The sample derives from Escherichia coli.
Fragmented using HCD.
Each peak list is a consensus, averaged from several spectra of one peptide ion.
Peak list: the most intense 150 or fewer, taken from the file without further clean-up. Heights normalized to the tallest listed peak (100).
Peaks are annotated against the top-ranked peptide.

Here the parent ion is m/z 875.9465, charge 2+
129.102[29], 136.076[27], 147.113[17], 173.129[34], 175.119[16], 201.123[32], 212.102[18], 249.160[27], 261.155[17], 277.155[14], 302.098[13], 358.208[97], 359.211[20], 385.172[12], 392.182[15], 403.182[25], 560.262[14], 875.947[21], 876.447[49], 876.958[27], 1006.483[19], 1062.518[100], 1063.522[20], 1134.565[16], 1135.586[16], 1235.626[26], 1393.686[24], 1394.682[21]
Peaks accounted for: 358.208 y3; 173.129 a2; 201.123 b2; 129.102 y1-H2O; 1235.626 y11; 403.182 b4; 1393.686 b13; 1394.682 b13 M+1; 875.947 parent++; 359.211 y3 M+1; 1006.483 y9; 212.102 int PN; 147.113 y1; 261.155 y2; 560.262 y5; 385.172 b4-H2O
Top candidate: SLSDITKADFLSDPNK
How sure: secure, 99%
Modified residues: none; Chemical formula: C76H123N19O28; Monoisotopic mass: 1749.8785 Da; Share of listed intensity explained: 56%; Bond coverage: 8 of 15; From protein: Catalase HPII (katE, P21179); Taxon: Escherichia coli; Residues whose order the peaks leave open: S1-L2, S3-D4, T6-K7, A8-L11, S12-D13